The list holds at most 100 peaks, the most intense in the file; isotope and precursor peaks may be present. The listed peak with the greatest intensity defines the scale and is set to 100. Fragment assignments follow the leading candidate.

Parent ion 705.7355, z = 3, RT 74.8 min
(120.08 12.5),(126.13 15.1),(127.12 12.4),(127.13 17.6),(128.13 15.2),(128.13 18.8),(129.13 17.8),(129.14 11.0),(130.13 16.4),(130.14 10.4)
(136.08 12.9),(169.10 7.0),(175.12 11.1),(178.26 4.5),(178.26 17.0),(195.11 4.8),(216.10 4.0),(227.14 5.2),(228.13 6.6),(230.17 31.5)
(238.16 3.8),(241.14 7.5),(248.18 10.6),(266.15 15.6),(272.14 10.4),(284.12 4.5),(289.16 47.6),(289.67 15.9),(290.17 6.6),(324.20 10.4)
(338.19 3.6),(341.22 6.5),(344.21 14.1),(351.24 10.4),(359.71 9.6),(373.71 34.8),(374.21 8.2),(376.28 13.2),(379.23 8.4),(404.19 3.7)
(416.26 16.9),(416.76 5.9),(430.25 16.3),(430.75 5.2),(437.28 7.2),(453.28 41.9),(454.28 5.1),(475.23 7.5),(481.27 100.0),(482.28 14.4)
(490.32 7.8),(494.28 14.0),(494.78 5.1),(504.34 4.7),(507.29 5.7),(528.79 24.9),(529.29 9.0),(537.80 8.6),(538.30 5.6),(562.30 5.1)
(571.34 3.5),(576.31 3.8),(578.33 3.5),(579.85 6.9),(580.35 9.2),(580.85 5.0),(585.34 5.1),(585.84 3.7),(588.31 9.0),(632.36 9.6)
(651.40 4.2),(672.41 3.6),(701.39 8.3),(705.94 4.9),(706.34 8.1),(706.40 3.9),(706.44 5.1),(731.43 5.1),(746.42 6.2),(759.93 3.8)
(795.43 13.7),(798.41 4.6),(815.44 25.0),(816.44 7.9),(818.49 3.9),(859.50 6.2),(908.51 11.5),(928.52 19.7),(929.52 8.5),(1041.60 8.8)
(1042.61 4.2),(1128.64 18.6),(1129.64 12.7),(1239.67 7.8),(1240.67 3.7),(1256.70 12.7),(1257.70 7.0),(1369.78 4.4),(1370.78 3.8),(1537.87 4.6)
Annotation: 481.27 b3, 289.16 y2, 453.28 a3, 373.71 b6++, 230.17 whole tag, 815.44 y7, 528.79 b9-H2O++, 928.52 y8, 128.13 reporter, 1128.64 y10, 129.13 reporter, 127.13 reporter, 130.13 reporter, 430.25 b7++, 266.15 int. PPA, 128.13 reporter, 126.13 reporter, 482.28 b3 isotope, 344.21 b2, 494.28 b8++, 1256.70 y11, 1129.64 y10 isotope, 127.12 reporter, 175.12 y1, 129.14 reporter, 130.14 reporter, 272.14 y2-NH3, 529.29 b9-H2O++ isotope, 588.31 y5, 1041.60 y9, 537.80 b9++, 929.52 y8 isotope, 379.23 int. PPAI, 701.39 y6, 374.21 b6++ isotope, 816.44 y7 isotope, 1239.67 y11-NH3, 241.14 b3++, 475.23 y4, 169.10 int. PA, 1257.70 y11 isotope, 290.17 y2 isotope, 228.13 int. IN, 341.22 int. LIN, 859.50 b7, 746.42 b6, 507.29 int. PPAIQ, 538.30 b9++ isotope, 430.75 b7++ isotope, 454.28 a3 isotope, 585.34 b10-H2O++, 494.78 b8++ isotope, 195.11 int. PP, 1537.87 y14, 798.41 y7-NH3, 1369.78 y12, 1042.61 y9 isotope, 216.10 int. QS, 1370.78 y12 isotope, 1240.67 y11-NH3 isotope, 585.84 b10-H2O++ isotope, 404.19 y3, 338.19 b5++, 578.33 b4
Possible peptides: {"[TMT6plex]-GGHPPAIQSLINLLADNR": 0.99}
Formula: C90[13C]4H156N27[15N]O27
Precursor mass error: +2.2 ppm
Matched intensity: 74%
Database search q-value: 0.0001
Source protein: Nuclear receptor coactivator 5 (Ncoa5, G3H8U6)
Residues: 329-346
Neutral mass: 2114.185 Da
Residues the ladder does not order: G1-G2

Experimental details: The specimen is from Cricetulus griseus. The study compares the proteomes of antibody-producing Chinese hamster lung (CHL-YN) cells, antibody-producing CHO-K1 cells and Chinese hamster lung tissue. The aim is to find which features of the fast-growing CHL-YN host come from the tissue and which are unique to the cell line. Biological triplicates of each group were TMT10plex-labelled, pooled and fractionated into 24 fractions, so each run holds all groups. Protease used: trypsin. Acquisition details: instrument Orbitrap Fusion Lumos, fragmentation HCD.